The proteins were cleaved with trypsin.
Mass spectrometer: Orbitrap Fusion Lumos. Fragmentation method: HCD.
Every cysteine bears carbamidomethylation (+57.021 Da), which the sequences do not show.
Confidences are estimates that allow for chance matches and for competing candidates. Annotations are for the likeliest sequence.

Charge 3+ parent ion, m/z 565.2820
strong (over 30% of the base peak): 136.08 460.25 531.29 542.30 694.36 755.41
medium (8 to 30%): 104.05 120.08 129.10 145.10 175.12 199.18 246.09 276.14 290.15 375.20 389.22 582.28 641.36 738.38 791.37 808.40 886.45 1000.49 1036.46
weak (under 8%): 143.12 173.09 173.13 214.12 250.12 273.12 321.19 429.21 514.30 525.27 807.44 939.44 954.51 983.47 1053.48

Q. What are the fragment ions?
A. 460.25 [y4]; 531.29 [y5]; 136.08 [Y immonium]; 694.36 [y6]; 755.41 [b7]; 542.30 [b5]; 641.36 [b6]; 389.22 [y3]; 1000.49 [b9]; 175.12 [y1]; 808.40 [y7]; 886.45 [b8]; 104.05 [M immonium]; 582.28 [b10^2]; 246.09 [internal NM]; 290.15 [y2]; 791.37 [y7-NH3]; 738.38 [b7-NH3]; 1036.46 [y9-NH3]; 983.47 [b9-NH3]; 525.27 [b5-NH3]; 1053.48 [y9]; 429.21 [b4]; 939.44 [y8]; 514.30 [a5]; 273.12 [y2-NH3]; 214.12 [internal VN]; 321.19 [b6^2]

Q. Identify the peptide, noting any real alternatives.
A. {"KGENIVNMNYAAVDR": "99%"}

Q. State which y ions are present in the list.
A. y1, y2, y3, y4, y5, y6, y7, y8 and y9.

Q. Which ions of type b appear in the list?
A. b4, b5, b6, b7, b8, b9 and b10.

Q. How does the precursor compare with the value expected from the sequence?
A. Theoretical m/z 565.2824; mass error -0.7 ppm.